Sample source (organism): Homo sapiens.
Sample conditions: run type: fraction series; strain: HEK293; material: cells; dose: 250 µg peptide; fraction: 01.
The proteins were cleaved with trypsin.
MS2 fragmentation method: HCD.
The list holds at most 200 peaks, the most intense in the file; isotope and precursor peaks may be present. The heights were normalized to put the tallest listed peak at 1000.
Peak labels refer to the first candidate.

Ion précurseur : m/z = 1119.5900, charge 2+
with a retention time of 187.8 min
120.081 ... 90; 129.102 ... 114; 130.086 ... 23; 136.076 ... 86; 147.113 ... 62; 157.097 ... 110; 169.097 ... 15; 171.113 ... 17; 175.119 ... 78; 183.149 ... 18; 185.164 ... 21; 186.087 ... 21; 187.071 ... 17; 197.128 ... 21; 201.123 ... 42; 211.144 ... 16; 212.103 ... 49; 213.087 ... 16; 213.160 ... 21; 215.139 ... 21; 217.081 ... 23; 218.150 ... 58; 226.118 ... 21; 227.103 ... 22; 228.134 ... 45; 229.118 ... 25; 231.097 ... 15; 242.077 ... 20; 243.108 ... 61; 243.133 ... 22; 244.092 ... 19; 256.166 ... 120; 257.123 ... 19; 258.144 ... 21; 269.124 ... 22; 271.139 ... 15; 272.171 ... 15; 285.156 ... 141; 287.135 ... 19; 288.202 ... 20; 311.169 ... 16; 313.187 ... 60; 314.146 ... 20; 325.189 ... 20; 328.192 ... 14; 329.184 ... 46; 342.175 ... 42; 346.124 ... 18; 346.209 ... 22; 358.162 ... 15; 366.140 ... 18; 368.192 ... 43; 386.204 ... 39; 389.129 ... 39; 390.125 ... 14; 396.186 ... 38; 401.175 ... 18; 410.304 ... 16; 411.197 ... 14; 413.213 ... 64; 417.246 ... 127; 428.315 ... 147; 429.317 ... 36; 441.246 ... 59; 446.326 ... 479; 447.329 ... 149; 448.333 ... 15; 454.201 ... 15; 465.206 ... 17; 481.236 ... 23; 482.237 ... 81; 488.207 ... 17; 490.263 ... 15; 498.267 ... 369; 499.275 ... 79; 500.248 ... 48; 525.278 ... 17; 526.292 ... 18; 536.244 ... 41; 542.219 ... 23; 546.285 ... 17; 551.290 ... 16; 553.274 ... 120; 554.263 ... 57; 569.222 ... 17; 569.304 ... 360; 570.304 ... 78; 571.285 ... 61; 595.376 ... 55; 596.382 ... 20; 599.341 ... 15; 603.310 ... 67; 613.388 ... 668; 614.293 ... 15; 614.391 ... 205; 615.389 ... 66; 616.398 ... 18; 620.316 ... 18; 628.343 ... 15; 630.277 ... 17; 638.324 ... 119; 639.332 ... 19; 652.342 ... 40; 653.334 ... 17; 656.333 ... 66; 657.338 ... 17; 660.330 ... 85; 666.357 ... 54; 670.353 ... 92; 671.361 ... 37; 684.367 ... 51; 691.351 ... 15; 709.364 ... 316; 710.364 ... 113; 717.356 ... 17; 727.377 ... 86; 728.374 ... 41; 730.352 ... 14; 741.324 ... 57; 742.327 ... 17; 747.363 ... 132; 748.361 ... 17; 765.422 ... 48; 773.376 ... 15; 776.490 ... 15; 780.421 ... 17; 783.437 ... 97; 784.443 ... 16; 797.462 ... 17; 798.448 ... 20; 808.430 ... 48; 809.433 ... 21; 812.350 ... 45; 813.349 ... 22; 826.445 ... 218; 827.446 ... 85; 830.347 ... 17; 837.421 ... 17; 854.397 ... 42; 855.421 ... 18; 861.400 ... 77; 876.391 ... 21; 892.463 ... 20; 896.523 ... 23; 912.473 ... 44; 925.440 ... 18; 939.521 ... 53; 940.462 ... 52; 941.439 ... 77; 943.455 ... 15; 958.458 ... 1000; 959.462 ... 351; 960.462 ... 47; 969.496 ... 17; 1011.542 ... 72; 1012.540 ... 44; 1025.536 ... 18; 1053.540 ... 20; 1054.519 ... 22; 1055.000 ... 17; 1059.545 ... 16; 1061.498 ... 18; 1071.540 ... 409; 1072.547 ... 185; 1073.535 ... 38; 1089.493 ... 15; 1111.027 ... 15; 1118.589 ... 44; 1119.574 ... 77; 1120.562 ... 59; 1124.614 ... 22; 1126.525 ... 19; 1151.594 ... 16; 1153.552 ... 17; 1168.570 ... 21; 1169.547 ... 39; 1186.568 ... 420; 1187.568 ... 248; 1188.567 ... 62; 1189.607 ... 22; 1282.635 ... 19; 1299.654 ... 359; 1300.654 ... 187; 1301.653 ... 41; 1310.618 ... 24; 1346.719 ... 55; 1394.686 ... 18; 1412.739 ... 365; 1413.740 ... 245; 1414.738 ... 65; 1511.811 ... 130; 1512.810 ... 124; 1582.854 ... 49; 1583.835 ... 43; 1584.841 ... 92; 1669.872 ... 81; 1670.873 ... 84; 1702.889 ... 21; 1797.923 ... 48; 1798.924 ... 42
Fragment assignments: 129.10 -> a1, 130.09 -> y1-NH3, 147.11 -> y1, 157.10 -> b1, 171.11 -> internal AV, 183.15 -> internal LP-CO, 185.16 -> internal VL-CO, 186.09 -> internal GQ, 187.07 -> internal GE, 201.12 -> y2-NH3, 211.14 -> internal LP, 212.10 -> internal PN, 213.16 -> internal VL, 218.15 -> y2, 229.12 -> internal LD, 243.11 -> internal GQG, 244.09 -> internal GGE, 256.17 -> b2, 257.12 -> internal QGA, 258.14 -> internal SAV, 271.14 -> internal AQA, 285.16 -> internal VGQ, 287.14 -> internal GASA, 313.19 -> b3, 314.15 -> internal GQGA, 325.19 -> internal LPN, 329.18 -> y3-NH3, 342.18 -> internal VGQG, 346.21 -> y3, 417.25 -> y4, 441.25 -> b4, 481.24 -> b5-NH3, 498.27 -> b5, 499.28 -> b5+i, 542.22 -> internal PNSGGE, 546.29 -> y5, 551.29 -> b6-H2O, 569.30 -> b6, 570.30 -> b6+i, 603.31 -> y6, 628.34 -> a7, 638.32 -> b7-H2O, 639.33 -> b7-H2O+i, 656.33 -> b7, 657.34 -> b7+i, 660.33 -> y7, 709.36 -> b8-H2O, 710.36 -> b8-H2O+i, 727.38 -> b8, 747.36 -> y8, 748.36 -> y8+i, 798.45 -> a9, 808.43 -> b9-H2O, 809.43 -> b9-H2O+i, 826.45 -> b9, 827.45 -> b9+i, 861.40 -> y9, 939.52 -> b10, 941.44 -> y10-NH3, 958.46 -> y10, 959.46 -> y10+i, 960.46 -> y10+2i, 1053.54 -> y11-H2O, 1054.52 -> y11-NH3, 1071.54 -> y11, 1072.55 -> y11+i, 1169.55 -> y12-NH3, 1186.57 -> y12, 1187.57 -> y12+i, 1188.57 -> y12+2i, 1282.64 -> y13-NH3, 1299.65 -> y13, 1300.65 -> y13+i, 1301.65 -> y13+2i, 1412.74 -> y14, 1413.74 -> y14+i, 1414.74 -> y14+2i, 1511.81 -> y15, 1512.81 -> y15+i, 1582.85 -> y16, 1669.87 -> y17, 1670.87 -> y17+i, 1797.92 -> y19, 1798.92 -> y19+i
Best match: (carb)-LVGQGASAVLLDLPNSGGEAQAK
Estimated probability: 99%
Other possibilities: nothing close
Calculated mass: 2237.1652 Da
Explained intensity: 62%
From protein: 3-hydroxyacyl-CoA dehydrogenase type-2 (HSD17B10, Q99714)
Residues: 30-52
Protein's organism: Homo sapiens
Observed mass: 2237.165 Da
Order not shown by the fragments: none